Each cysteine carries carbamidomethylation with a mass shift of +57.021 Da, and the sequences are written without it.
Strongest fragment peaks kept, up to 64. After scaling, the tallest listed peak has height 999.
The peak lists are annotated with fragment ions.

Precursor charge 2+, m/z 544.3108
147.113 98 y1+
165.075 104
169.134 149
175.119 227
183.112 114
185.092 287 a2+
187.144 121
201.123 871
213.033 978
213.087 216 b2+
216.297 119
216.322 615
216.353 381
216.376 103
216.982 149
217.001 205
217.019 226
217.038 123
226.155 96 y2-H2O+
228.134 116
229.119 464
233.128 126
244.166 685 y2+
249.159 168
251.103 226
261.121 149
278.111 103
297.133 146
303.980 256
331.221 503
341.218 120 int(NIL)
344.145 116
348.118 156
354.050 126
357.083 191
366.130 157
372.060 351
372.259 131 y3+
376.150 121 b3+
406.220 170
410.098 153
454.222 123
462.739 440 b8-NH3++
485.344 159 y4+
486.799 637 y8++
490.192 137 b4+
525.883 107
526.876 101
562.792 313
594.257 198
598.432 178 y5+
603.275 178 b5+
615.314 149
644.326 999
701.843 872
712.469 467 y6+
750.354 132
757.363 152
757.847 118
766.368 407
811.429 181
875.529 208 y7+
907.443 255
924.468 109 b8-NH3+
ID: DPYNILKPK
How sure: 99%
Molecular formula: C51H82N12O14 | Precursor mass error: -0.3 ppm | From protein: Cytochrome c oxidase subunit 5B, mitochondrial (cox5bb, A0AB13A3X0) | Residues: 58-66 | Cleavage: one end was not made by the enzyme | Residues the ladder does not order: none

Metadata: The sample under study is from Danio rerio. Recorded for this sample: material: photoreceptor outer segments (retina); genotype: wild type sibling; time: adult, 5 months; extract: sucrose gradient enriched outer segments. Peptides were generated by digestion with trypsin. The spectra come from Q Exactive HF, and fragmentation was by HCD.